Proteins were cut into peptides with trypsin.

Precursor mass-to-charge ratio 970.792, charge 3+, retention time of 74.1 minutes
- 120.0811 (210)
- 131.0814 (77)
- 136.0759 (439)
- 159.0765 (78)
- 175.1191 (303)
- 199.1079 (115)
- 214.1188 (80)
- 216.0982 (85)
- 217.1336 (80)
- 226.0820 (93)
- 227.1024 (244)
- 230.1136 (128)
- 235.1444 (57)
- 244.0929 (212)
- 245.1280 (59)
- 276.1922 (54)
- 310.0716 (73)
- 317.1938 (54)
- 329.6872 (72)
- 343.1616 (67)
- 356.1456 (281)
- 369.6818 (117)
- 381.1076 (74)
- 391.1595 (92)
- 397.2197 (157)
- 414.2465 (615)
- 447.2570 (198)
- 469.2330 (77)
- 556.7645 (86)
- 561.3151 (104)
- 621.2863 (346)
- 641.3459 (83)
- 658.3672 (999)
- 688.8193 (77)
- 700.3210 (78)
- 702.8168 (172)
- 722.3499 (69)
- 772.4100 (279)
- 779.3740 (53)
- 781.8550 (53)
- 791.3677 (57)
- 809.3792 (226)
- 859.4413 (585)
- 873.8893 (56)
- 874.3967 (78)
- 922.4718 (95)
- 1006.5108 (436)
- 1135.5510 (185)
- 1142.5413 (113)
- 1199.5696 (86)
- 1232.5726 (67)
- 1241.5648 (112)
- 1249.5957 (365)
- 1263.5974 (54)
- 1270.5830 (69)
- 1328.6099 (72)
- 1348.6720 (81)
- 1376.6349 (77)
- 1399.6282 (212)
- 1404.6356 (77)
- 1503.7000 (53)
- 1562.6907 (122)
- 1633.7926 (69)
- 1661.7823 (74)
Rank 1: ASPEELTQREEEYVNEFSNPFPAAR
Posterior probability: 99%
Next best: -
Molecular formula: C127H188N34O45 | Share of listed intensity explained: 76% | Bonds covered: 16 of 24 | Protein match: Propionyl-CoA carboxylase beta chain, mitochondrial (PTSG_01235, F2U173) | Location: 480-504 | Protein's organism: Salpingoeca rosetta | Observed mass: 2909.354 Da
Assignments: 175.12 is y1, 317.19 is y3, 414.25 is y4, 561.32 is y5, 658.37 is y6, 329.69 is y6²⁺, 772.41 is y7, 859.44 is y8, 1006.51 is y9, 1135.55 is y10, 1249.60 is y11, 1348.67 is y12, 1142.54 is y19²⁺, 1263.60 is y21²⁺, 1376.63 is y23²⁺, 159.08 is b2, 1270.58 is b11, 1399.63 is b12, 700.32 is b12²⁺, 1562.69 is b13, 781.86 is b13²⁺, 397.22 is y4-NH3, 641.35 is y6-NH3, 1232.57 is y11-NH3, 131.08 is a2, 199.11 is internal-PE-CO, 214.12 is internal-VN, 216.10 is internal-NE-CO, 217.13 is internal-PF-CO, 226.08 is internal-NE-H2O, 227.10 is internal-PE, 230.11 is internal-TQ, 244.09 is internal-NE, 245.13 is internal-PF, 343.16 is internal-VNE, 356.15 is internal-PEE, 391.16 is internal-NEF, 469.23 is internal-PEEL, 120.08 is immonium F, 136.08 is immonium Y